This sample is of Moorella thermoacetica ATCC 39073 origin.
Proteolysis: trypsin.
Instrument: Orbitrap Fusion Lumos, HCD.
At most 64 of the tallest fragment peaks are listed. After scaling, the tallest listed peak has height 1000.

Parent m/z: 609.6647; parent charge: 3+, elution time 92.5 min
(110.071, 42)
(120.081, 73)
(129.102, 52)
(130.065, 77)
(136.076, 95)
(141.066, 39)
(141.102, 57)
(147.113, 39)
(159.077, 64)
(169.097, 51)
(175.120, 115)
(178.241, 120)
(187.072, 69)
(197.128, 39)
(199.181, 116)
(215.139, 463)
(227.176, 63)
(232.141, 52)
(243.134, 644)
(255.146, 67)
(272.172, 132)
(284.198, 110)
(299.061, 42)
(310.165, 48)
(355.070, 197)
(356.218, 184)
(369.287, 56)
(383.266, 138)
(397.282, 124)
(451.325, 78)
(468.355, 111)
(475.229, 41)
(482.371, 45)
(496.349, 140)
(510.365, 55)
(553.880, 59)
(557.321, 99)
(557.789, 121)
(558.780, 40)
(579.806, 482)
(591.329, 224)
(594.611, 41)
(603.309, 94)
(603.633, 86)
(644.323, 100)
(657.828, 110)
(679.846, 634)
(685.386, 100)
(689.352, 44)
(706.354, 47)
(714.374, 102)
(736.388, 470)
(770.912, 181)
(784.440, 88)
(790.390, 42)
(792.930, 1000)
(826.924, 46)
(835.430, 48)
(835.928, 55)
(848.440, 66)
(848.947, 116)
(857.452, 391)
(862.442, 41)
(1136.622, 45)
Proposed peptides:
- IELIAEPGPTVQWVPR with a sodium ion in place of a proton (+21.982 Da) (unlocalised), probability 0.80
- LELLMEIQPPKDWSK, probability 0.10
The evidence is split between these peptides.
Measured neutral mass: 1825.972 Da
Peak labels for the leading candidate: 175.12 = y1, 272.17 = y2, 557.32 = y4, 685.39 = y5, 784.44 = y6, 1136.62 = y10, 644.32 = y11^2+, 679.85 = y12^2+, 736.39 = y13^2+, 792.93 = y14^2+, 857.45 = y15^2+, 243.13 = b2, 356.22 = b3, 255.15 = y2-NH3, 848.44 = y15-H2O^2+, 215.14 = a2, 197.13 = internal VP, 199.18 = internal LI-CO, 227.18 = internal LI, 848.95 = y15-H2O^2+ M+1